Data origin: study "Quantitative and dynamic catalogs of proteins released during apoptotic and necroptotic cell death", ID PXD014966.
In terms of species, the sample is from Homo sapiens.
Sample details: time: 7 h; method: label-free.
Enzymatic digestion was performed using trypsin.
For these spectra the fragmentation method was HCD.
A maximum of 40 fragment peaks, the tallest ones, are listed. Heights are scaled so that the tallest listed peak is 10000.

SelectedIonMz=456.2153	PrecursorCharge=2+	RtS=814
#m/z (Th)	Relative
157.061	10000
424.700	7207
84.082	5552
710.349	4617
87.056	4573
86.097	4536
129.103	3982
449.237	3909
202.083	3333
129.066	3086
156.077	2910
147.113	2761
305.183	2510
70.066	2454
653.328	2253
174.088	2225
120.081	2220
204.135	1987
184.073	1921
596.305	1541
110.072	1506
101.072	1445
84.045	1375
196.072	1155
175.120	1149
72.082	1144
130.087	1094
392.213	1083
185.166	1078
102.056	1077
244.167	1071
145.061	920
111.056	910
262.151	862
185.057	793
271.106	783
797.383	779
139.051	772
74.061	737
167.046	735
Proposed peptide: [Carbamidomethyl]-GSGGFGSTGK
Est. probability: 0.85
Competing matches: none close
Monoisotopic mass: 910.4145 Da
Explained intensity: 50%
Protein match: Deoxyuridine 5'-triphosphate nucleotidohydrolase, mitochondrial (DUT, P33316)
Residues: 242-251
Species: Homo sapiens
Order not shown by the fragments: none
Fragment ions:
- 74.061: immonium T
- 84.082: immonium K-17
- 87.056: a1
- 120.081: immonium F
- 129.103: y1-18
- 130.087: y1-17
- 147.113: y1
- 174.088: a2
- 184.073: b2-18
- 202.083: b2
- 204.135: y2
- 305.183: y3
- 392.213: y4
- 449.237: y5
- 596.305: y6
- 653.328: y7
- 710.349: y8
- 797.383: y9